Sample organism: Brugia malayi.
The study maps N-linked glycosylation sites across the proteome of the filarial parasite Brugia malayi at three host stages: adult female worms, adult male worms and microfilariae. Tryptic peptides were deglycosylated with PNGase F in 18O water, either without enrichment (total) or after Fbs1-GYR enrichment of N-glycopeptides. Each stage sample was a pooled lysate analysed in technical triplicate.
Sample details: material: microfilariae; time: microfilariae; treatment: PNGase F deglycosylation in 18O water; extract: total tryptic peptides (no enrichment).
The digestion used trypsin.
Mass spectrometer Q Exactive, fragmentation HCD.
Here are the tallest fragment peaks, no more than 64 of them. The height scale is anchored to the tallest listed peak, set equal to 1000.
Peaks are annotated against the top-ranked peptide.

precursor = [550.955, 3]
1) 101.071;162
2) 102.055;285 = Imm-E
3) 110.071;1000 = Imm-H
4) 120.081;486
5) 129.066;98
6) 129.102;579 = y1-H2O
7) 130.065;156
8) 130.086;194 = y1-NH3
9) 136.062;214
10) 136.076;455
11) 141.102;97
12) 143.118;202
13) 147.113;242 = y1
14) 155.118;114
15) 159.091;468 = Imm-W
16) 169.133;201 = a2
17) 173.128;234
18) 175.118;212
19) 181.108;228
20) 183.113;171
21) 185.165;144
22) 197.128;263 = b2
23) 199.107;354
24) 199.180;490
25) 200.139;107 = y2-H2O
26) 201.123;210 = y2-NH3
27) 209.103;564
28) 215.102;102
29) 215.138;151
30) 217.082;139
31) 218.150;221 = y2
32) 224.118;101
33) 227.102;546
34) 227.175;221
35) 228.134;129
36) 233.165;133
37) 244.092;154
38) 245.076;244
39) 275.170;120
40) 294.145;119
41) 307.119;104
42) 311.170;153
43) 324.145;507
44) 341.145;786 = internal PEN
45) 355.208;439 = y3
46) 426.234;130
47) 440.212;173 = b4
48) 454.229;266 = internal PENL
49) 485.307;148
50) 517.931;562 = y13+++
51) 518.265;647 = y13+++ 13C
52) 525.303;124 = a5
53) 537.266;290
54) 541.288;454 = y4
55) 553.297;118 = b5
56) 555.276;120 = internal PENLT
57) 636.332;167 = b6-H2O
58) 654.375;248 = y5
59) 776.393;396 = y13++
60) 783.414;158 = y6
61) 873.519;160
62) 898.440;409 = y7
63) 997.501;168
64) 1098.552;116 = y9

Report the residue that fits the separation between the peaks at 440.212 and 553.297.
Gap: 113.085 | Match: leucine or isoleucine (L/I) | Residue mass: 113.084

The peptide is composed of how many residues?
Number of residues: 14.

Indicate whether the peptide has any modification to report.
No modification to report.

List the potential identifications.
VPENLTVDELWHAK
Probability: 99%